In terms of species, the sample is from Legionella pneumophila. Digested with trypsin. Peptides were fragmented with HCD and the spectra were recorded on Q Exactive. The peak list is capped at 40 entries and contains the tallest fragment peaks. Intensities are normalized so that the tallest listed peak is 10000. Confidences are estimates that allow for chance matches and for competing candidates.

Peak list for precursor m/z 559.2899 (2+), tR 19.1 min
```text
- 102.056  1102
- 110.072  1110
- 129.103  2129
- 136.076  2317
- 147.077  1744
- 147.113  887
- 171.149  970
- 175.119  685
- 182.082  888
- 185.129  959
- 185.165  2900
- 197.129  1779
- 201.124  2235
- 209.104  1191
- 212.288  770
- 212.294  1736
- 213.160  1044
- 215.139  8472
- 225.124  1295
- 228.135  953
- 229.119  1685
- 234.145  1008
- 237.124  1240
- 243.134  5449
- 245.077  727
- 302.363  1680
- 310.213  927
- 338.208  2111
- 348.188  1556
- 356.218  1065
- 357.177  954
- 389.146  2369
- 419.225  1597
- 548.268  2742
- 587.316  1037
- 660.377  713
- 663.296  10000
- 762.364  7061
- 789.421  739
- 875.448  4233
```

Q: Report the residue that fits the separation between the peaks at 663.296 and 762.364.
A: The gap amounts to 99.068; the matching residue is valine (V) at residue mass 99.068.

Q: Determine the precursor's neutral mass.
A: From (m/z − 1.00728) × 2 we get 1116.565 Da.

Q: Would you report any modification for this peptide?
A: Reportable modification: yes; deamidation on Q6.

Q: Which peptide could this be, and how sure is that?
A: ELLVDQ(deam)ANSK
Posterior probability: 99%
Runners-up: nothing close

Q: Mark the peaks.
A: 663.296 = y6+, 215.139 = a2+, 762.364 = y7+, 243.134 = b2+, 875.448 = y8+, 185.165 = int. LV-CO, 548.268 = y5+, 129.103 = y1-H2O+, 338.208 = b3-H2O+, 419.225 = y4+, 348.188 = y3+, 225.124 = b2-H2O+, 102.056 = a1+, 356.218 = b3+, 213.160 = int. LV, 234.145 = y2+, 147.113 = y1+, 245.077 = int. DQ(deam)